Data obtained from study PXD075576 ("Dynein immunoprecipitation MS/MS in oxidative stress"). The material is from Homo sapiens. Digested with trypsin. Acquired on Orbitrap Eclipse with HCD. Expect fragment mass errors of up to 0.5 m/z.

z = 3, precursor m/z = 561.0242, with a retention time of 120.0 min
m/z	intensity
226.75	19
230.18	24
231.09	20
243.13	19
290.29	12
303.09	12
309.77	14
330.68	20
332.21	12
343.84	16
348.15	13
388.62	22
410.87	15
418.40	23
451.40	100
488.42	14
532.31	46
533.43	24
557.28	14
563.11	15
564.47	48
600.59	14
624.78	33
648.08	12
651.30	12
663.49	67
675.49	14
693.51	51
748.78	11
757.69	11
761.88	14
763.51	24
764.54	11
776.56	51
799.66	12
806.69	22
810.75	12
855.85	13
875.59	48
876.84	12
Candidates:
1. (+304.21)-INMLVIELK(+304.21): firm, 99%
Mods: a TMTpro tag on the N-terminus and a TMTpro tag on K9
Chemical formula: C65[13C]14H139N13[15N]4O19S
Theoretical neutral mass: 1680.0505 Da
Mass error: +0.2 ppm
Matched intensity: 50%
Bond coverage: 8 of 8
Source protein: Cytoplasmic dynein 1 heavy chain 1 (DYNC1H1, Q14204)
Position in protein: 1396-1404
Species: Homo sapiens
Precursor neutral mass: 1680.051 Da
Order not fixed by the main ion series: none
Peaks accounted for:
ion	m/z
b1	418.40
y1	451.40
b2	532.31
y2	564.47
b3	663.49
y3-H2O	675.49
y3	693.51
b4	776.56
y4	806.69
b5	875.59